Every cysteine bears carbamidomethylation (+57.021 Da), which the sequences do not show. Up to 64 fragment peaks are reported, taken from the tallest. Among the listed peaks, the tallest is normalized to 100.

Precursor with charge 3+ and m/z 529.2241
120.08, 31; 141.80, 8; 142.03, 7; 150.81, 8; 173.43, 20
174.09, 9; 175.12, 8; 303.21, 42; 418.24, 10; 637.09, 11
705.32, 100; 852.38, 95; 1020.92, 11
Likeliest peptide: NSQGSEMFGDDDKR
Estimated confidence: probable, 90%
Explained intensity: 82% | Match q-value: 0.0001 | Protein: Desmoplakin (DSP, P15924) | Location: 593-606 | Measured neutral mass: 1584.650 Da | Order taken from the database: N1-M7, G9-D11
Ions assigned: immonium F (120.08) | a2 (174.09) | y1 (175.12) | y2 (303.21) | y3 (418.24) | y6 (705.32) | y7 (852.38)

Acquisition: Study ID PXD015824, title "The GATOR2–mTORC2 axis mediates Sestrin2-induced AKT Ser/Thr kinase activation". The sample was sourced from Homo sapiens. Conditions of this sample: strain: HepG2; material: cell lysate; extract: anti-Flag pull-down; time: 24 h after adenovirus. Protein cleavage by trypsin. Measured on Orbitrap Fusion (HCD).